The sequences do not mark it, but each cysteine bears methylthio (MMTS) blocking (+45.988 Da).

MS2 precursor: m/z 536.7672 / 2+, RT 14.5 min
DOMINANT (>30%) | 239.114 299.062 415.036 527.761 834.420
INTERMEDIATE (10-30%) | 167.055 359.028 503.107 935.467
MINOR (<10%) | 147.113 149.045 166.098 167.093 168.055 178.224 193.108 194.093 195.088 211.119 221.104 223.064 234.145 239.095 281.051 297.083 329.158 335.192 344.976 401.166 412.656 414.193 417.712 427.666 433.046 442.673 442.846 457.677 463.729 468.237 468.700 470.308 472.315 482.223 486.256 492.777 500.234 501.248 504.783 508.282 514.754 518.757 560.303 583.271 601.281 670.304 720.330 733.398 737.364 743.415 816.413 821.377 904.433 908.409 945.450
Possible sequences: {"HTPSDTVTSK": 0.99}
Calculated monoisotopic mass: 1071.5197 Da | Precursor error: +0.2 ppm | Matched intensity: 45% | Source protein: Probable helicase senataxin (Setx, A2AKX3) | Position in protein: 2486-2495 | Species: Mus musculus | Cleavage: one end was not made by the enzyme
Peak annotations: 147.113 (y(1)); 211.119 (a(2)); 221.104 (b(2)-18); 234.145 (y(2)); 239.114 (b(2)); 335.192 (y(3)); 401.166 (TPSD internal); 417.712 (y(8)(2+)); 468.237 (y(9)(2+)); 500.234 (PSDTV internal); 527.761 (prec-18(2+)); 601.281 (PSDTVT internal); 720.330 (b(7)-18); 737.364 (y(7)); 816.413 (y(8)-18); 821.377 (b(8)-18); 834.420 (y(8)); 908.409 (b(9)-18); 935.467 (y(9))

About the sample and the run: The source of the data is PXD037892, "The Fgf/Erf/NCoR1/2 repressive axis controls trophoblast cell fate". Derived from Mus musculus. Conditions of this sample: strain: TSGFP trophoblast stem cell line; material: trophoblast stem cells; genotype: Tbl1x-3xFlag overexpression; treatment: PD0325901; dose: 3 µM; extract: anti-FLAG co-immunoprecipitation of nuclear extract, on-bead digest; method: Orbitrap Fusion Lumos. Proteins were cut into peptides with trypsin. For these spectra the fragmentation method was HCD.